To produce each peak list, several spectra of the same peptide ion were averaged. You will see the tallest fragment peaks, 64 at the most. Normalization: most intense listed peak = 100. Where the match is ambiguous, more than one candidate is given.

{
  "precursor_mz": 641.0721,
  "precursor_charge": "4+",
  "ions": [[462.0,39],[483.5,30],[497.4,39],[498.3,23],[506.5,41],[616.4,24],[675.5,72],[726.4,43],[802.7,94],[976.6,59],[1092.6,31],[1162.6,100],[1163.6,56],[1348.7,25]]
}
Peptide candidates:
  QMVQEGALTALASVADSSQDHFKK (60%)
  something unlisted (40%)
Peak labels: 976.6 [y8]; 1162.6 [y10]; 1348.7 [y12]; 802.7 [y15^2]; 616.4 [b5]; 726.4 [b7-H2O]; 1163.6 [y10+i]

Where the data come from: The sample was prepared from Zea mays. Fragmentation used: HCD. Fragment tolerance: 0.5 m/z.